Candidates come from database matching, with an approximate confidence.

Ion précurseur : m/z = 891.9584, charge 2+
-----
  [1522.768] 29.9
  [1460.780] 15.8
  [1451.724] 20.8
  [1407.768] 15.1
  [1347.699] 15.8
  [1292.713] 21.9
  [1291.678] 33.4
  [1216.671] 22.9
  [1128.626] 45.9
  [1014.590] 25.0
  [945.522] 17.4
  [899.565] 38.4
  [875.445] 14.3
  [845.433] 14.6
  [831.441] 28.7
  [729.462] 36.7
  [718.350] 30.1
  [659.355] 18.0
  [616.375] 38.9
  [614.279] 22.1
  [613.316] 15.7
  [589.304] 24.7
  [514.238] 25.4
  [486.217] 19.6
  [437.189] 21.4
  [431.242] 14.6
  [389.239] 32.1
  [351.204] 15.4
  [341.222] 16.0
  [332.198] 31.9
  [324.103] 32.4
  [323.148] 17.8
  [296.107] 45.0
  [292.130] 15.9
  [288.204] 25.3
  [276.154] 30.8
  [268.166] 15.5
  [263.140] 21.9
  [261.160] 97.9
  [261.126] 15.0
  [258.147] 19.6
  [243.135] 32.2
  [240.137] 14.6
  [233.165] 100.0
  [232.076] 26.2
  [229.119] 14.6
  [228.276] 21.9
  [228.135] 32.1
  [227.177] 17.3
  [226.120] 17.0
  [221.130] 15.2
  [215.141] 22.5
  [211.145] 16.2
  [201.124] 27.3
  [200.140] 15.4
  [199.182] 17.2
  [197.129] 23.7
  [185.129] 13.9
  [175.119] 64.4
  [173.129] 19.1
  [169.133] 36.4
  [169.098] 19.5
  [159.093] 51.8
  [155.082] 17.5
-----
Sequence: LFAC[Carbamidomethyl]YNDGIINLLEK
ID confidence: confident, 99%
Close rivals: -
Modifications: carbamidomethylation on C4 | Molecular formula: C81H127N19O24S | Monoisotopic mass: 1781.9022 Da | Mass error: +0.0 ppm | Explained intensity: 35% | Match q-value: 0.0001 | Neutral mass: 1781.902 Da
Ions assigned: 233.17: a2 | 261.16: b2 | 1128.63: y10 | 616.38: y5 | 899.57: y8 | 729.46: y6 | 1291.68: y11 | 389.24: y3 | 332.20: b3 | 276.15: y2 | 1522.77: y13 | 1014.59: y9 | 1451.72: y12 | 258.15: y2-H2O | 341.22: IIN internal

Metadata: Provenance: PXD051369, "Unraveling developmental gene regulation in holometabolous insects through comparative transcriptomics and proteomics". Source species: Bombyx mori. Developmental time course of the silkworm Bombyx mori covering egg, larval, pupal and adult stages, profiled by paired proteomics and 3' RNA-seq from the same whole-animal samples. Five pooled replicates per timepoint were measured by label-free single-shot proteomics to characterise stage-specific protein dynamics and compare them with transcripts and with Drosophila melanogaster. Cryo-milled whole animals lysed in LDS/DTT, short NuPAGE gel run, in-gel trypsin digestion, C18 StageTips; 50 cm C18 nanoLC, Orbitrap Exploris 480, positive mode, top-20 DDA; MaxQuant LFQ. Recorded for this sample: material: whole animal; time: egg, freshly laid (white); stage: egg. The sample was digested using trypsin. The spectra come from Orbitrap Exploris 480, and fragmentation was by HCD.